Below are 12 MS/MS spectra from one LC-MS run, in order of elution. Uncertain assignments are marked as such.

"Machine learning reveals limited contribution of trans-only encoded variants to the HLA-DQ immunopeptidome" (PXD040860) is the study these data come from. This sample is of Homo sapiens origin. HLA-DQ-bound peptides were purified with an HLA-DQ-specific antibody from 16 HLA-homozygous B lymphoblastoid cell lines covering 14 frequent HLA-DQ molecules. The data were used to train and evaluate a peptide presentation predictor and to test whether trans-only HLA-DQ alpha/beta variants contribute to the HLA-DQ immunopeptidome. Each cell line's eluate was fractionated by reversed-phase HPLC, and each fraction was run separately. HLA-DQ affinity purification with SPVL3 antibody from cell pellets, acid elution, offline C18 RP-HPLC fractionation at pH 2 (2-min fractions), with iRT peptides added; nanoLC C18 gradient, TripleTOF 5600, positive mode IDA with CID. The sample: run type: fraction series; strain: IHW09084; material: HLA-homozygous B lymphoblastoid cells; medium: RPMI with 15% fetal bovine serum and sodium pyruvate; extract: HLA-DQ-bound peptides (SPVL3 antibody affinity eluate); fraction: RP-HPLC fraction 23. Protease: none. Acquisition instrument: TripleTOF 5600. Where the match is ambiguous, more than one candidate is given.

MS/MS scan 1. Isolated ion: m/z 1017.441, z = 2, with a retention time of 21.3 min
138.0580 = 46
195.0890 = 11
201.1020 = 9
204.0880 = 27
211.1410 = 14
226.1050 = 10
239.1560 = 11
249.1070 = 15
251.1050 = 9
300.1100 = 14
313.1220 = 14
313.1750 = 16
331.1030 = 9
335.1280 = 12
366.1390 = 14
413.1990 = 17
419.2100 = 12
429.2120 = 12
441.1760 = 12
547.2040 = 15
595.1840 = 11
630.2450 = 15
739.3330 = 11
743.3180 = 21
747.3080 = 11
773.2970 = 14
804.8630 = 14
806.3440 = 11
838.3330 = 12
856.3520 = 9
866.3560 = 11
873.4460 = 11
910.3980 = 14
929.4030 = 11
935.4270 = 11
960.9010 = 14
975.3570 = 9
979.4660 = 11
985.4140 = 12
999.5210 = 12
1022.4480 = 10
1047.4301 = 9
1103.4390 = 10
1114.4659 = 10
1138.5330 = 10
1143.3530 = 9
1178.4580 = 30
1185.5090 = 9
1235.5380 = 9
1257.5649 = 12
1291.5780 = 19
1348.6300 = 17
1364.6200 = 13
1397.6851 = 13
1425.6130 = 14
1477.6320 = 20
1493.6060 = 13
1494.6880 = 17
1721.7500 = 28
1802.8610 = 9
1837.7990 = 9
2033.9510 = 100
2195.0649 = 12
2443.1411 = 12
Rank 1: LPSDSQDLGQHGLEEDFM[Oxidation] [0.90]
Identified fragments: 211.1410 is b2 | 313.1220 is y2 | 413.1990 is b4 | 739.3330 is b14^2+ | 743.3180 is b7 | 838.3330 is y7-H2O | 856.3520 is y7 | 960.9010 is y17^2+ | 1103.4390 is y9-H2O | 1178.4580 is y10 | 1235.5380 is b12 | 1291.5780 is y11 | 1348.6300 is b13 | 1721.7500 is b16

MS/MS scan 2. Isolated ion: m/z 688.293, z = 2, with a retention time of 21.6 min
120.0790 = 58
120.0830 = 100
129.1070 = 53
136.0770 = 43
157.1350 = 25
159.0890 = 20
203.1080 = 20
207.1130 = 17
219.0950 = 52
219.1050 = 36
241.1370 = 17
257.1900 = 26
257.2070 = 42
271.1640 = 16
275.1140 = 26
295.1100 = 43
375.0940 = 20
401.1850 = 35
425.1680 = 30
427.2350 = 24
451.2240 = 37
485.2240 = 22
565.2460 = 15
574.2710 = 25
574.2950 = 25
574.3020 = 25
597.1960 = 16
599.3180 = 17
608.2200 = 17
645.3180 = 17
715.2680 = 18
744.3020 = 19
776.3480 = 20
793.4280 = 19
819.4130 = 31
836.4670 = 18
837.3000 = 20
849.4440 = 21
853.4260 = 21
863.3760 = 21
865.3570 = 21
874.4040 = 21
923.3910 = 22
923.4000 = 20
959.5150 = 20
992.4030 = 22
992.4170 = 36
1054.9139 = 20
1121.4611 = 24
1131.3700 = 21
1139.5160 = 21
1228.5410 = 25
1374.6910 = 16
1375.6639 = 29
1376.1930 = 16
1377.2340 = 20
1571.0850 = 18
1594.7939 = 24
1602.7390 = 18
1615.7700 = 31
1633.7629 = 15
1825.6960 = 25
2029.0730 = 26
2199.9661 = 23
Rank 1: ALNQFSDM[Oxidation]SFAE [0.99]
Identified fragments: 120.0790 is imm(F) | 157.1350 is a2 | 219.0950 is y2 | 427.2350 is b4 | 574.2950 is b5 | 715.2680 is y6 | 776.3480 is b7 | 923.3910 is b8 | 992.4170 is b9-H2O | 1228.5410 is b11

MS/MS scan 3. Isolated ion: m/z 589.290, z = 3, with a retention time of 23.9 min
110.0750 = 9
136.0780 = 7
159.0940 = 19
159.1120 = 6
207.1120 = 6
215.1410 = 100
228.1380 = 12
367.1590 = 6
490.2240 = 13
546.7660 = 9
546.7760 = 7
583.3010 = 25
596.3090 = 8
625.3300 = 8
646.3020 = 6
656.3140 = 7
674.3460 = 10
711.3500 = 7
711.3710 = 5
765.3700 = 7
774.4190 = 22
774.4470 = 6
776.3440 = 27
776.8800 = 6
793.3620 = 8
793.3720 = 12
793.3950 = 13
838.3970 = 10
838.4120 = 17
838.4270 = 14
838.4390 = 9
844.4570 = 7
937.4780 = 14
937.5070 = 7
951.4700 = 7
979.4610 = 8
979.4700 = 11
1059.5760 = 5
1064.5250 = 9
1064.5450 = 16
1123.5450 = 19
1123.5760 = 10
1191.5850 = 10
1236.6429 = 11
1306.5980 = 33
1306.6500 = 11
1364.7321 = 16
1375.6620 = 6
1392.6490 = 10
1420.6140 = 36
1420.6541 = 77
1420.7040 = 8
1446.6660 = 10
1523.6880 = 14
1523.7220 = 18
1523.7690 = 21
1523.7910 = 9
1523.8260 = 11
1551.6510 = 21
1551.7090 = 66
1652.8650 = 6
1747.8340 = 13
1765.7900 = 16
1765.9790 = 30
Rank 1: LNYQHHWIVDNMPV [0.99]
Identified fragments: 136.0780 is imm(Y) | 159.0940 is imm(W) | 215.1410 is y2 | 228.1380 is b2 | 490.2240 is b7^2+ | 546.7660 is y9-H2O^2+ | 546.7760 is b8^2+ | 596.3090 is b9^2+ | 656.3140 is b5 | 776.3440 is b6-NH3 | 793.3720 is b6 | 979.4610 is b7 | 1191.5850 is b9 | 1306.6500 is b10 | 1375.6620 is y11 | 1420.6541 is b11 | 1523.7220 is a12 | 1551.7090 is b12

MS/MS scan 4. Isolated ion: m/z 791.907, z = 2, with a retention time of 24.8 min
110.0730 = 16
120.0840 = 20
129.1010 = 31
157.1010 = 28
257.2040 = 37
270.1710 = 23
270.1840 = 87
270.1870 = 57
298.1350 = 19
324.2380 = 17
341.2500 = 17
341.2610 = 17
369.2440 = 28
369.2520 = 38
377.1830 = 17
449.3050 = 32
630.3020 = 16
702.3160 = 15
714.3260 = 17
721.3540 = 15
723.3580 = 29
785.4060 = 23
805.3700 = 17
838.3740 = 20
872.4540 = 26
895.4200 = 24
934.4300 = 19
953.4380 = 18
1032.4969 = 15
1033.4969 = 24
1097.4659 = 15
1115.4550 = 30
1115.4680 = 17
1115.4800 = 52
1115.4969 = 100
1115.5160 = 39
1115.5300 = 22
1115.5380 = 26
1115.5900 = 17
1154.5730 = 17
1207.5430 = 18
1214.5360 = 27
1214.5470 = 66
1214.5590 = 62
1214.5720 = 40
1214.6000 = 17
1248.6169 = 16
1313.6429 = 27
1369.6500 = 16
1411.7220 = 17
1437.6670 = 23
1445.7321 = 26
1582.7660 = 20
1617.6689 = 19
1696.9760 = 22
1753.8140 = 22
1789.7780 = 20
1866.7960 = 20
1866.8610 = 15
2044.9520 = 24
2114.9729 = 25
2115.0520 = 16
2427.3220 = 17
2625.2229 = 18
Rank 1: GVLVVGYGDLNGKEY [0.90]
Identified fragments: 129.1010 is a2 | 270.1840 is b3 | 369.2520 is b4 | 377.1830 is int VGYG | 895.4200 is y8 | 1115.4969 is y10 | 1214.5720 is y11 | 1313.6429 is y12

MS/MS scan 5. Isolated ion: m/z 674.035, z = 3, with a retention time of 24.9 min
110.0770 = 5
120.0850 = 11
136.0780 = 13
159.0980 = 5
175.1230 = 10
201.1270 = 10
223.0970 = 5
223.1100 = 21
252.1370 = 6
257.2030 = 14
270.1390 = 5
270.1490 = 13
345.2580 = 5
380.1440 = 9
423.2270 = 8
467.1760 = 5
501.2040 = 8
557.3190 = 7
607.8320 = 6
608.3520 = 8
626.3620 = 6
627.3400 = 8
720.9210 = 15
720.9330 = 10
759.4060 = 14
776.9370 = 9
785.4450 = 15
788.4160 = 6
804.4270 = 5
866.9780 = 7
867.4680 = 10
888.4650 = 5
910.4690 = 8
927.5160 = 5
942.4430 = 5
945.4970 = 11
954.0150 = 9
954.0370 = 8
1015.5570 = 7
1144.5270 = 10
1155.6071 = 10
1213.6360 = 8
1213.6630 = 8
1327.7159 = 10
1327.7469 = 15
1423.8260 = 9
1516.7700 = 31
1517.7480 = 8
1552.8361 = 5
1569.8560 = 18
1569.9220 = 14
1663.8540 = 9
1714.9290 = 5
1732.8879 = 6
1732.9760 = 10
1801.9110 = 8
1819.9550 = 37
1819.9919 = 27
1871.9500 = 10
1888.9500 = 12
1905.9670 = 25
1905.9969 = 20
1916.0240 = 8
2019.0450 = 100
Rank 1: LSSYEIITPWRLTRER [0.99]
Identified fragments: 136.0780 is imm(Y) | 201.1270 is b2 | 270.1490 is b3-H2O | 380.1440 is int SYE | 467.1760 is int SSYE | 557.3190 is y8^2+ | 607.8320 is y9^2+ | 720.9210 is y11^2+ | 776.9370 is y12-NH3^2+ | 785.4450 is y12^2+ | 788.4160 is b7-H2O | 866.9780 is y13^2+ | 945.4970 is y15-NH3^2+ | 954.0150 is y15^2+ | 1327.7469 is y10 | 1423.8260 is y11-NH3 | 1552.8361 is y12-NH3 | 1569.8560 is y12 | 1714.9290 is y13-H2O | 1732.9760 is y13 | 1819.9919 is y14

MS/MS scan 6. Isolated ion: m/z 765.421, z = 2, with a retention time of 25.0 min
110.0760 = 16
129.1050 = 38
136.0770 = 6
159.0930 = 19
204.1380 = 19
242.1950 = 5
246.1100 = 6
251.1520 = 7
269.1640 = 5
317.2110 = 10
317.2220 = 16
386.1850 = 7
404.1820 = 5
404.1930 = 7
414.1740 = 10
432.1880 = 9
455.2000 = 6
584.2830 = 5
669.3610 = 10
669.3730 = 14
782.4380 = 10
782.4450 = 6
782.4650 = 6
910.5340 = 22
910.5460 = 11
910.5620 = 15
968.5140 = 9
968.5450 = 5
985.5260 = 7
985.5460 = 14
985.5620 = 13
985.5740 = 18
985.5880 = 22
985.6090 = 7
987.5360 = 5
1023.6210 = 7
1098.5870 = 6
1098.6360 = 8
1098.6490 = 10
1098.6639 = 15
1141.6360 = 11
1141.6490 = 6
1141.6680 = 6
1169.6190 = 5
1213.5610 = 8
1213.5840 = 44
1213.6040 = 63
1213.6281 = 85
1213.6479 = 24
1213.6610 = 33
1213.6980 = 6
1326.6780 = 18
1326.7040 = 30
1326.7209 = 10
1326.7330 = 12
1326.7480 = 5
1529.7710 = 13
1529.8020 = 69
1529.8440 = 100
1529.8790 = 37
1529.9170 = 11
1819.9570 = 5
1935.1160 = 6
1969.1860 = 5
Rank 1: TGSWIGLRNLDLKG [0.99]
Identified fragments: 159.0930 is imm(W) | 204.1380 is y2 | 246.1100 is b3 | 317.2220 is y3 | 404.1930 is a4 | 414.1740 is b4-H2O | 432.1880 is b4 | 584.2830 is b6-H2O | 910.5460 is y8-H2O | 968.5140 is b9-NH3 | 968.5450 is y9-NH3 | 985.5260 is b9 | 985.5740 is y9 | 1098.5870 is b10 | 1098.6639 is y10 | 1213.6281 is b11 | 1326.7209 is b12 | 1529.8440 is precursor

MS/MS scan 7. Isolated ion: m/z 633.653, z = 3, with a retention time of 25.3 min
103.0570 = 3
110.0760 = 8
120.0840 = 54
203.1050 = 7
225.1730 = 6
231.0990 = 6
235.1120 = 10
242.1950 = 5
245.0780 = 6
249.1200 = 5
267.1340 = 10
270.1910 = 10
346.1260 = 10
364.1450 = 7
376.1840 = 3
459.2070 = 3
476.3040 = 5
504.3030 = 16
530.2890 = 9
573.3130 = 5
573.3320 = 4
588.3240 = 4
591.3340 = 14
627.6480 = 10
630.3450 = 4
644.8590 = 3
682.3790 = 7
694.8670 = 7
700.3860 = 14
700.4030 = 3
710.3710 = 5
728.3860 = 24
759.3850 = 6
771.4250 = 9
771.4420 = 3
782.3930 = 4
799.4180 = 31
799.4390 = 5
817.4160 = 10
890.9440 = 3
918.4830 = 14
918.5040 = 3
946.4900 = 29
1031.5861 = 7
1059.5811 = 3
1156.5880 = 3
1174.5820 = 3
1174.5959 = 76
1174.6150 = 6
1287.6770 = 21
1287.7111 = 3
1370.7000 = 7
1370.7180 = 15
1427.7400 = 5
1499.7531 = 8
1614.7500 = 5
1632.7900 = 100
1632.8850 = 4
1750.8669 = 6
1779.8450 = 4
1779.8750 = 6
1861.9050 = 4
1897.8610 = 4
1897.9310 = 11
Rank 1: RIPHSHAFIDLTEDFT [0.99]
Identified fragments: 231.0990 is int TE | 242.1950 is a2 | 245.0780 is int ED | 249.1200 is y2-H2O | 267.1340 is y2 | 270.1910 is b2 | 346.1260 is int TED | 364.1450 is y3-H2O | 376.1840 is int FID | 459.2070 is int PHSH | 476.3040 is a4 | 504.3030 is b4 | 530.2890 is b9^2+ | 573.3320 is b5-H2O | 591.3340 is b5 | 627.6480 is precursor-H2O^3+ | 694.8670 is b12^2+ | 710.3710 is b6-H2O | 728.3860 is b6 | 759.3850 is b13^2+ | 782.3930 is b7-NH3 | 799.4390 is b7 | 918.5040 is a8 | 946.4900 is b8 | 1031.5861 is a9 | 1059.5811 is b9 | 1156.5880 is b10-H2O | 1174.6150 is b10 | 1287.7111 is b11 | 1370.7180 is b12-H2O | 1499.7531 is b13-H2O | 1632.7900 is b14 | 1779.8750 is b15

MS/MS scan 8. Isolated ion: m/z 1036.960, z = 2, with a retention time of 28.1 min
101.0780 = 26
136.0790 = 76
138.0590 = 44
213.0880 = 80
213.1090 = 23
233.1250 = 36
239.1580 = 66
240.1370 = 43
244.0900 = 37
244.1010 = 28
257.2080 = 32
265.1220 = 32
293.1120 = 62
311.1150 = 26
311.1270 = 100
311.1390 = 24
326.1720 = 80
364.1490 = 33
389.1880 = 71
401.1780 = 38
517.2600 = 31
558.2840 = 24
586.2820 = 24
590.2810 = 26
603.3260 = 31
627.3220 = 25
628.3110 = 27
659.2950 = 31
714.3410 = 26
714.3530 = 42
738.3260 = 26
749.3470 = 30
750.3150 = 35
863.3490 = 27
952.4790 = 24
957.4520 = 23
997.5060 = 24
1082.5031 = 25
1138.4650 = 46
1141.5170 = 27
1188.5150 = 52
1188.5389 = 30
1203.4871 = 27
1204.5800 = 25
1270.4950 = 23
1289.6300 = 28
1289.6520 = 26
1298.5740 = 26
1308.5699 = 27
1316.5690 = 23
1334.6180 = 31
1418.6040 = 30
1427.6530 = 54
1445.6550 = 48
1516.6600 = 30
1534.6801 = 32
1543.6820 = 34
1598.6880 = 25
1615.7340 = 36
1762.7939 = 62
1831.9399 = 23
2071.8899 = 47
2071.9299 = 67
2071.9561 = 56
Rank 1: LPDPYQKQCDQFVAEYE [0.90]
Identified fragments: 293.1120 is y2-H2O | 311.1270 is y2 | 326.1720 is b3 | 364.1490 is int AEY | 586.2820 is b5 | 714.3410 is b6 | 952.4790 is b8-H2O | 1188.5389 is b10 | 1298.5740 is b11-H2O | 1316.5690 is b11 | 1445.6550 is b12-H2O | 1615.7340 is b14-H2O | 1762.7939 is b15

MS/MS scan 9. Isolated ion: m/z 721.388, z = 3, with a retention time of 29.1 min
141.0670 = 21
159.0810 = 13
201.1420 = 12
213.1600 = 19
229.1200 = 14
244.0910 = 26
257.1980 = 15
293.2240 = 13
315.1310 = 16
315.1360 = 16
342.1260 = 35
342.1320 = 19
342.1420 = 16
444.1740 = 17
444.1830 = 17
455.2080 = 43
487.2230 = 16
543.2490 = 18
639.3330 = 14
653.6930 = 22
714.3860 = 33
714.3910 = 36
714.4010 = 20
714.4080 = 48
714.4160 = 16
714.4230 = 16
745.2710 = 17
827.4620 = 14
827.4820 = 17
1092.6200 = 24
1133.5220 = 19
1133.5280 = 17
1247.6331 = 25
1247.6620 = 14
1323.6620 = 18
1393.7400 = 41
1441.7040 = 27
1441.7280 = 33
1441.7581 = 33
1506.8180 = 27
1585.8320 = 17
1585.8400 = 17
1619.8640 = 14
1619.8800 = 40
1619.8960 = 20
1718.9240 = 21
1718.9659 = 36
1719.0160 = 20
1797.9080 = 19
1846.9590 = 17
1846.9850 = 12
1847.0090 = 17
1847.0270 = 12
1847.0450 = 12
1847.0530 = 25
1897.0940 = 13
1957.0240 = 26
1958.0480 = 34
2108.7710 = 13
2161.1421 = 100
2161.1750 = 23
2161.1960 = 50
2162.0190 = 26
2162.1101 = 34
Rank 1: ADQEVILWDHKIPEDILK [0.90]
Identified fragments: 315.1310 is b3 | 444.1740 is b4 | 543.2490 is b5 | 714.4010 is y6 | 827.4820 is y7 | 1092.6200 is y9 | 1393.7400 is y11 | 1506.8180 is y12 | 1619.8960 is y13 | 1718.9659 is y14 | 1958.0480 is y16-H2O

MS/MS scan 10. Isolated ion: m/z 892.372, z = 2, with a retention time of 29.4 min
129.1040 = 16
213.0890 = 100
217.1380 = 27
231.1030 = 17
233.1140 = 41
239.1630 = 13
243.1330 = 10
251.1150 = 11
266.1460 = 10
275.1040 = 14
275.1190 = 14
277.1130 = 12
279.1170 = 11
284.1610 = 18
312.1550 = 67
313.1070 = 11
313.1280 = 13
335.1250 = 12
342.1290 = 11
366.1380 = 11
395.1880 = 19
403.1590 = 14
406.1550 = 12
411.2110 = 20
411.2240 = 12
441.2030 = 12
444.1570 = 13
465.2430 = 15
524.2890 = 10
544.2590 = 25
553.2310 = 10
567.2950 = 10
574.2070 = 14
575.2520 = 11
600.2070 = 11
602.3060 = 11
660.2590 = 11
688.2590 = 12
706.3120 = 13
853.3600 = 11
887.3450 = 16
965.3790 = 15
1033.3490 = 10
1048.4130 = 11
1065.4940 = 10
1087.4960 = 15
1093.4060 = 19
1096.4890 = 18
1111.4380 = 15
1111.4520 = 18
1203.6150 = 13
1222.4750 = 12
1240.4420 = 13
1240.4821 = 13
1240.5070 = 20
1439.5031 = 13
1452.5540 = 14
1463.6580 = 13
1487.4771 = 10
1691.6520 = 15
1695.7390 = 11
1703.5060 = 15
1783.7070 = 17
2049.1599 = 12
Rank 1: MIENSMFEEEPDVVD [0.90]
Identified fragments: 217.1380 is a2 | 233.1140 is y2 | 544.2590 is y5 | 575.2520 is b5 | 853.3600 is b7 | 965.3790 is b8-NH3 | 1111.4380 is b9 | 1222.4750 is b10-H2O | 1240.4821 is b10 | 1452.5540 is b12

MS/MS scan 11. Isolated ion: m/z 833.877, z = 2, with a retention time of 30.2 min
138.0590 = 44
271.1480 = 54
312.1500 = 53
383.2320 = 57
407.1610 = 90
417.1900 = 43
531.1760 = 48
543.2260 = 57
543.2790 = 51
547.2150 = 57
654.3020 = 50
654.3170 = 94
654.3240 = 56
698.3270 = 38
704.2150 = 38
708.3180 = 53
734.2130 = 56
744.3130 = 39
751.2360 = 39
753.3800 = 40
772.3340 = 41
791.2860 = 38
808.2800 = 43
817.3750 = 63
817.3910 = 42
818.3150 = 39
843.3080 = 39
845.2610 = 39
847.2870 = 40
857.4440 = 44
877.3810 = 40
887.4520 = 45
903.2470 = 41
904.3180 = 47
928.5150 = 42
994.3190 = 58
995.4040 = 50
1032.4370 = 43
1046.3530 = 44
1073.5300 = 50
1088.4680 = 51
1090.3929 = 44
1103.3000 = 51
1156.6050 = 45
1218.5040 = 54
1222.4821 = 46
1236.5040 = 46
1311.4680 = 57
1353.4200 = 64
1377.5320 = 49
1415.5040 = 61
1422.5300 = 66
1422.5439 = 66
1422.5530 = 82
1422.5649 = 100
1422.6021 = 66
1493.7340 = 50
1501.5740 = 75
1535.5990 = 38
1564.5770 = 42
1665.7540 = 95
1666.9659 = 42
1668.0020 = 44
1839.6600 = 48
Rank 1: ESLVNEYDDNGEGII [0.60]
Identified fragments: 312.1500 is b3-H2O | 543.2790 is b5 | 654.3020 is b6-H2O | 817.3750 is b7-H2O | 1218.5040 is b11-H2O | 1236.5040 is b11 | 1422.5649 is b13

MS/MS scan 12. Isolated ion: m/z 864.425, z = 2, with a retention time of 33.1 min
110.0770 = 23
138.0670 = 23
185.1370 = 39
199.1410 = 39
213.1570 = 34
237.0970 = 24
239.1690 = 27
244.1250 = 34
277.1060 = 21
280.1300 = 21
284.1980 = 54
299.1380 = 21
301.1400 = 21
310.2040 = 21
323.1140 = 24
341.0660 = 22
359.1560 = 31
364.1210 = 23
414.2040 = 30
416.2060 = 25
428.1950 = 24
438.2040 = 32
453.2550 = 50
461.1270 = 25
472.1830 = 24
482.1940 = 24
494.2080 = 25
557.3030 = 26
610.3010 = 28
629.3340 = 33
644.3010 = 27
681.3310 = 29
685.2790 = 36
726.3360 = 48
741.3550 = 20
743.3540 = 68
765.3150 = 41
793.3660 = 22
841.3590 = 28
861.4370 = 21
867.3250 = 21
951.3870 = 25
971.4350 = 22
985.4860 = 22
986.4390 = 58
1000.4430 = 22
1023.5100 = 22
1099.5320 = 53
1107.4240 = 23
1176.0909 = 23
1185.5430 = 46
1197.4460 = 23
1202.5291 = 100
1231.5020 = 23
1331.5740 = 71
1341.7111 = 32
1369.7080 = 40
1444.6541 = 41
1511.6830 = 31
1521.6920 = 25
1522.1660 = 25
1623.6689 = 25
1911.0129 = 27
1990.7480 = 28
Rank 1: LAVLECLQDVREPEN [0.90]
Identified fragments: 284.1980 is b3 | 359.1560 is y3 | 629.3340 is b6 | 644.3010 is y5 | 726.3360 is y6-NH3 | 743.3540 is y6 | 841.3590 is y7-NH3 | 985.4860 is b9 | 986.4390 is y8 | 1099.5320 is y9 | 1185.5430 is y10-NH3 | 1202.5291 is y10 | 1331.5740 is y11 | 1341.7111 is a12 | 1369.7080 is b12 | 1444.6541 is y12